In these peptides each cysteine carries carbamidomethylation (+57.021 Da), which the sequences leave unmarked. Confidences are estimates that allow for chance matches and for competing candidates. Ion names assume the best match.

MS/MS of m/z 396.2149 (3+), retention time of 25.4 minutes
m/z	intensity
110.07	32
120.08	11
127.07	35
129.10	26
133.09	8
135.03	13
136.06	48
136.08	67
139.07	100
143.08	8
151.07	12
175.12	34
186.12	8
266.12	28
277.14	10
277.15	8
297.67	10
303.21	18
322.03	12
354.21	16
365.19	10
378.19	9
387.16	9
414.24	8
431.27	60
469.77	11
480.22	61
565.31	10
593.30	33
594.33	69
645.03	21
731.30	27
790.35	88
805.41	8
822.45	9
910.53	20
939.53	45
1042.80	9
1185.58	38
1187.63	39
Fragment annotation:
594.33 y4
136.08 Y immonium
480.22 b4
431.27 y3
175.12 y1
593.30 b5
110.07 H immonium
266.12 b2
303.21 y2
354.21 y5^2
297.67 y4^2
565.31 a5
365.19 b3
822.45 y6
414.24 y3-NH3
277.15 internal IY
805.41 y6-NH3
Peptide candidates: {"HQVDIYQKR": "99%"}
Matched intensity: 44%
Bond coverage: 7 of 8
Specificity: one end was not made by the enzyme
Order taken from the database: H1-Q2

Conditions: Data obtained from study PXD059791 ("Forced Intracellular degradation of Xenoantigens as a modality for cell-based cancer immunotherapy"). The sample derives from Mus musculus. Experimental condition: material: mesenchymal stromal cells; extract: H2-Kb-bound peptides (MHC class I immunoprecipitation). Enzyme used for proteolysis: trypsin. The instrument was Orbitrap Fusion Lumos.